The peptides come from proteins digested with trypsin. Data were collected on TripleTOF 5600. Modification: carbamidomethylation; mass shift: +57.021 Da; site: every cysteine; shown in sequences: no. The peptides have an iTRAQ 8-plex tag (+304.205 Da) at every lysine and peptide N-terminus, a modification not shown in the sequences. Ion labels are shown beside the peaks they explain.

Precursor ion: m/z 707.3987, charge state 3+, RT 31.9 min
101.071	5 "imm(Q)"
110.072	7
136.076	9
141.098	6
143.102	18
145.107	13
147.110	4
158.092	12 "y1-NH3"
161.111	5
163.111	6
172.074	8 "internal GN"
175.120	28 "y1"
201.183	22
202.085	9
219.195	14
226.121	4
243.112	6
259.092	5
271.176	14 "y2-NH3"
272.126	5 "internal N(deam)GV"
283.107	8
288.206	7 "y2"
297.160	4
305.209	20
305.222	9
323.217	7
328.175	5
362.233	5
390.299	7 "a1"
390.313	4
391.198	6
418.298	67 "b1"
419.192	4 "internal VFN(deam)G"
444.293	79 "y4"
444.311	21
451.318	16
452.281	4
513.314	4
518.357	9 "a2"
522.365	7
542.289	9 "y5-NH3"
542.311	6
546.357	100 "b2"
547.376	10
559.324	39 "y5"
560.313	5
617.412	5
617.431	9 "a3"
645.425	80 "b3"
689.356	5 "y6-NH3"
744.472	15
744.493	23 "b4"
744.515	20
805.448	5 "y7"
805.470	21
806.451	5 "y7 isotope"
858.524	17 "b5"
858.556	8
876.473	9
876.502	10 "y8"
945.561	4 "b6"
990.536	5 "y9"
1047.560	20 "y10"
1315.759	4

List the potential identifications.
IQVVNSQGNAVFN(deam)GVLR, 99%

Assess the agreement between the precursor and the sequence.
theoretical_mz=707.3970; error=+2.4 ppm.

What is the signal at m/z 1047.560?
That peak, m/z 1047.560, is y10: the last 10 residues (GNAVFNGVLR), charge 1+.

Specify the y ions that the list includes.
y1, y2, y4, y5, y7, y8, y9 and y10.

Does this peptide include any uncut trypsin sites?
None.